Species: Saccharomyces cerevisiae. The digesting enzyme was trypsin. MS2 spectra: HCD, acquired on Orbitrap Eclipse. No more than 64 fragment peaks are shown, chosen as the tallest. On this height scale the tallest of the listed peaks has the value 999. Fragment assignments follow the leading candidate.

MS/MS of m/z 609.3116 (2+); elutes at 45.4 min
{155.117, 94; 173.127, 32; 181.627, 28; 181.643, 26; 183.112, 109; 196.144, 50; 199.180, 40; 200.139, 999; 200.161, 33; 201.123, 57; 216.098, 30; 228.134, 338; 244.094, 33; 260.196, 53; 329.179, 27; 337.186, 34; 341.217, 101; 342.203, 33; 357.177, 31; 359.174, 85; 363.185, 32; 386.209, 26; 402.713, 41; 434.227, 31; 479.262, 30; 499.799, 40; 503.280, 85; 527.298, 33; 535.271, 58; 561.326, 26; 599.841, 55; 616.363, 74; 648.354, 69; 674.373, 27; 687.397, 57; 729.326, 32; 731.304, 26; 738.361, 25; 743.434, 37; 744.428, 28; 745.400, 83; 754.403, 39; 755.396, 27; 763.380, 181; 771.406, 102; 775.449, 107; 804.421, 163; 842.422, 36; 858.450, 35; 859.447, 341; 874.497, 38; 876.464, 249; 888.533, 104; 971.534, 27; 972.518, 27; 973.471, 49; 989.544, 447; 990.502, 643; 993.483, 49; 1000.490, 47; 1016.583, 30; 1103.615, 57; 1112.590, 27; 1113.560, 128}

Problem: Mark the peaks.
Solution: {"200.139": "a2+", "216.098": "internal-NE-CO", "228.134": "b2+", "244.094": "internal-NE", "260.196": "y2+", "357.177": "internal-NEL", "359.174": "b3+", "503.280": "y4+", "616.363": "y5+", "745.400": "y6+", "842.422": "y7-NH3+", "859.447": "y7+", "973.471": "y8-NH3+", "990.502": "y8+"}

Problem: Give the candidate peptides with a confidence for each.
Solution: NLMNELNELK, 0.99
Probable second peptide in the scan: NILIDITATDK/2 at m/z 608.84, with b3+ 341.217, y3+ 363.185, y5+ 535.271, y6+ 648.354, y7+ 763.380, y8+ 876.464, y9+ 989.544